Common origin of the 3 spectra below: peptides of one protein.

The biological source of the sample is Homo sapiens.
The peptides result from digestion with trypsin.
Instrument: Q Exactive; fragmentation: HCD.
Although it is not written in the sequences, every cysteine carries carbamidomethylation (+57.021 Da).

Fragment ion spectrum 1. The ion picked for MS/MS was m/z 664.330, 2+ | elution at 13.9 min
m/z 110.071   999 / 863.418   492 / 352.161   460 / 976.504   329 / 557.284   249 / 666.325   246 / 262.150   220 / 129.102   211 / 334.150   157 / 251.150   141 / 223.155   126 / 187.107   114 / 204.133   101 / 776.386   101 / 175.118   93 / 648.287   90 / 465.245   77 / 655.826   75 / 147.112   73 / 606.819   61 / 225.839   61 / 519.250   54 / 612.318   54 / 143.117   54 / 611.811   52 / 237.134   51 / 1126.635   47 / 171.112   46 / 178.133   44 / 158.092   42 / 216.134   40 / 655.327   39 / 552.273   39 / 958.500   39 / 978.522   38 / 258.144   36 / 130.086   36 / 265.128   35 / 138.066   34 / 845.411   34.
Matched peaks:
110.07,imm. H
158.09,y1-17
175.12,y1
187.11,a2
216.13,internal SK
223.16,internal HL-28
237.13,internal VH
251.15,internal HL
258.14,internal KE
262.15,y2
334.15,b3-18
352.16,b3
465.25,b4
519.25,y4
552.27,b5
557.28,y9(2+)
606.82,y10(2+)
648.29,y5
655.33,prec-18(2+)
776.39,y6
845.41,y7-18
863.42,y7
958.50,y8-18
976.50,y8
Top candidate: DVHLSKEQESR
Certainty: 0.99
Next best: none

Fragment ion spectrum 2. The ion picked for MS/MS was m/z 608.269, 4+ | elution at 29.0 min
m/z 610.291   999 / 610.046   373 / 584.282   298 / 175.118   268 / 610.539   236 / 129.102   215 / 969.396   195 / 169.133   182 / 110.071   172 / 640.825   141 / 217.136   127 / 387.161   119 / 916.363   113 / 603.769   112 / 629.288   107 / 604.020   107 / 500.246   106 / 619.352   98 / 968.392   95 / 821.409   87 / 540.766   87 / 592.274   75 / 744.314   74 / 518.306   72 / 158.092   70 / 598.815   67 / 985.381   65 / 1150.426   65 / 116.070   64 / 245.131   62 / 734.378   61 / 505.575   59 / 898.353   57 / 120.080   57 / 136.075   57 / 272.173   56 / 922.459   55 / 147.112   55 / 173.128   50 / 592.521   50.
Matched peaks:
158.09,y1-17
175.12,y1
387.16,b3
500.25,b4
505.58,y15(3+)
518.31,y5
540.77,y11(2+)
584.28,y12(2+)
592.27,prec-64(4+)
592.52,prec-64(4+) M+1
603.77,prec-18(4+)
604.02,prec-17(4+)
619.35,y6
629.29,b5
640.83,y13(2+)
734.38,y7
744.31,b6
821.41,y8
898.35,b8-18
916.36,b8
922.46,y9
1150.43,b10
Top candidate: RDDIEDGDSM(ox)ISSATSDTGSAKR
Certainty: 0.99
Next best: none

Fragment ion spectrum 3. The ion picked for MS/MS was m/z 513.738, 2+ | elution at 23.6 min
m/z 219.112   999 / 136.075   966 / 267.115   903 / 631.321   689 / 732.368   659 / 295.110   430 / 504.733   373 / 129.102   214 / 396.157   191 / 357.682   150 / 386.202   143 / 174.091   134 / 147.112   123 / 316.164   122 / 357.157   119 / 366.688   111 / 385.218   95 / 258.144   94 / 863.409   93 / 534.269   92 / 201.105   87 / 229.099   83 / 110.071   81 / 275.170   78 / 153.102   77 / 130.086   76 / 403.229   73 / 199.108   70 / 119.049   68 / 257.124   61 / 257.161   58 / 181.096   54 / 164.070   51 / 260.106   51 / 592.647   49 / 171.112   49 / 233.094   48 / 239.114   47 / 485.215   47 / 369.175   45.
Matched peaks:
129.10,y1-18
130.09,y1-17
136.08,imm. Y
147.11,y1
171.11,internal TP-28
181.10,internal TP-18
199.11,internal TP
201.11,internal PM-28
229.10,internal PM
233.09,internal MT
257.12,internal QQ
257.16,y2-18
258.14,y2-17
260.11,internal MQ
267.12,a2
275.17,y2
295.11,b2
316.16,y5(2+)
357.16,internal PMQ
357.68,y6-18(2+)
366.69,y6(2+)
385.22,y3-18
386.20,y3-17
396.16,b3
403.23,y3
485.22,internal PMQQ
504.73,prec-18(2+)
534.27,y4
631.32,y5
732.37,y6
863.41,y7
Top candidate: YMTPMQQK
Certainty: 0.99
Next best: none

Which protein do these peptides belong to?
Protein polybromo-1 (PBRM1, Q86U86).